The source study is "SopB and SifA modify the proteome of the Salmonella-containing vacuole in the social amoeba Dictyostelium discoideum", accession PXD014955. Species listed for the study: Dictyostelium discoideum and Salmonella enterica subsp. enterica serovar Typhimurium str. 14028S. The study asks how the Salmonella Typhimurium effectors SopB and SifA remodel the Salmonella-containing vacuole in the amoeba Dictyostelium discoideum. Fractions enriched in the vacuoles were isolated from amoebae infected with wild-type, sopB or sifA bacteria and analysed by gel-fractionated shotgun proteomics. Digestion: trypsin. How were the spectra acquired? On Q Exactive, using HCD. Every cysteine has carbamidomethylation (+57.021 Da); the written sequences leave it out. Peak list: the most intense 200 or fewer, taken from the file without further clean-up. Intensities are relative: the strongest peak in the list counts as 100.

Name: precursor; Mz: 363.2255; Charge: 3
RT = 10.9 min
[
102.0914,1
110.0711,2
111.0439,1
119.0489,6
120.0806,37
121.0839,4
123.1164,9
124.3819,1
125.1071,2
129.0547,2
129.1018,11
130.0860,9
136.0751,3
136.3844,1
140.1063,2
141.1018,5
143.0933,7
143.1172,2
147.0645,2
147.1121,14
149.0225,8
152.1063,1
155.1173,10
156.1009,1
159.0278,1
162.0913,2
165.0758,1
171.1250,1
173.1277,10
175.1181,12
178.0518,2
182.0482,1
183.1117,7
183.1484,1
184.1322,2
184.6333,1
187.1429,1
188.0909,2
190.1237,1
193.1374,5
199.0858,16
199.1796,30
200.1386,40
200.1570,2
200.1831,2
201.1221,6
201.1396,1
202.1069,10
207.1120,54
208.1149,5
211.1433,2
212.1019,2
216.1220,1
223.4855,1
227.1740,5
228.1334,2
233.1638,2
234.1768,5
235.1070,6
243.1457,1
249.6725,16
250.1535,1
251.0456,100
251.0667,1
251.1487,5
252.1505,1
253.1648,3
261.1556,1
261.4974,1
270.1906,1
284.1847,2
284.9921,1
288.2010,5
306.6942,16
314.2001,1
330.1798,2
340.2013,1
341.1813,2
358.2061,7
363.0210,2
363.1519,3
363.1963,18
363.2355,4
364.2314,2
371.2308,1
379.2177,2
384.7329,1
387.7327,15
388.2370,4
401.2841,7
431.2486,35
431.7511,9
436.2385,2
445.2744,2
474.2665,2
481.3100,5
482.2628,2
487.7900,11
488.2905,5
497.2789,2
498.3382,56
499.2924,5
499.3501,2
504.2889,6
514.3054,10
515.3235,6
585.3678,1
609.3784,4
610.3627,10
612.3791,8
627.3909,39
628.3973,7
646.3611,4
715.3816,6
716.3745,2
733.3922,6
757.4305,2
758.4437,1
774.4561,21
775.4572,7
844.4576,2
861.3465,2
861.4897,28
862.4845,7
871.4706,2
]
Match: ILSFLRPNK (prob. 99%)
PTMs: none
Chemical formula: C51H86N14O12
Calculated monoisotopic mass: 1086.6550 Da
Intensity explained: 36%
Backbone bonds with an ion: 8 of 8
Residues whose order the peaks leave open: none
Ion assignments: y1 at 147.1121 | y2 at 261.1556 | y3 at 358.2061 | y4 at 514.3054 | y5 at 627.3909 | y5++ at 314.2001 | y6 at 774.4561 | y6++ at 387.7327 | y7 at 861.4897 | y7++ at 431.2486 | y8++ at 487.7900 | b2 at 227.1740 | y1-H2O at 129.1018 | y1-NH3 at 130.0860 | y2-H2O at 243.1457 | y3-NH3 at 341.1813 | y4-NH3 at 497.2789 | y5-NH3 at 610.3627 | y6-NH3 at 757.4305 | y6-NH3++ at 379.2177 | y7-NH3 at 844.4576 | a2 at 199.1796 | int(SFLR) at 504.2889 | imm. F at 120.0806 | imm. F M+1 at 121.0839 | a2 M+1 at 200.1831 | y6++ M+1 at 388.2370 | y7++ M+1 at 431.7511 | y8++ M+1 at 488.2905 | y5 M+1 at 628.3973 | y6 M+1 at 775.4572